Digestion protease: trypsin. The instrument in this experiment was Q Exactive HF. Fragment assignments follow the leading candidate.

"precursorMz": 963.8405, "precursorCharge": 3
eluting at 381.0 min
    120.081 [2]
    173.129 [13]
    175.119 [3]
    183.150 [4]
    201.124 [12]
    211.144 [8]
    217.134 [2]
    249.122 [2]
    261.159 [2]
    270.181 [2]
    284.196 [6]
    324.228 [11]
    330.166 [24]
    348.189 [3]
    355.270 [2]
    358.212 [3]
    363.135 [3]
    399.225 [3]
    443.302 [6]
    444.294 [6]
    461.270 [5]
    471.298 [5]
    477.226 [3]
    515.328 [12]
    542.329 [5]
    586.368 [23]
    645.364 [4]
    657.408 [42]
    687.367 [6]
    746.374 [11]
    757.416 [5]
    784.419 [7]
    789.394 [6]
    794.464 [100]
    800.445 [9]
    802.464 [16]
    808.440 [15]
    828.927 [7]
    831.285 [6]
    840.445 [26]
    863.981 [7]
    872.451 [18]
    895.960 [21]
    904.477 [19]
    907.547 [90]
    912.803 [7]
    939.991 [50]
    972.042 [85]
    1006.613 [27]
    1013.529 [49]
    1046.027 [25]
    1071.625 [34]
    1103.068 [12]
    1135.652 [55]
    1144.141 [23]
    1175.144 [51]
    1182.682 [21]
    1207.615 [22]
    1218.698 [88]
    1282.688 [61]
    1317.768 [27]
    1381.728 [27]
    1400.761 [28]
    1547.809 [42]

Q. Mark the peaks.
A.
120.081	imm. F
173.129	a2+
175.119	y1+
201.124	b2+
270.181	GIV internal
324.228	PLL internal
330.166	b3+
358.212	FPL internal
363.135	QSM(ox) internal
444.294	y4+
471.298	FPLL internal
477.226	b4+
515.328	y5+
586.368	y6+
657.408	y7+
687.367	b6+
794.464	y8+
800.445	b7+
828.927	y15++
840.445	y16-CH4SO++
872.451	y16++
907.547	y9+
1006.613	y10+
1135.652	y11+
1218.698	y12-CH4SO+
1282.688	y12+
1317.768	y13-CH4SO+

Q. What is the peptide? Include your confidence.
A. SLEFPLLFAQSM(ox)QVM(ox)EVLHAAAGIVR
Probability correct: 99%
Alternative assignments: none found

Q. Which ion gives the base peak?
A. m/z 794.464 corresponds to y8+, i.e. the last 8 residues (HAAAGIVR), charge 1+.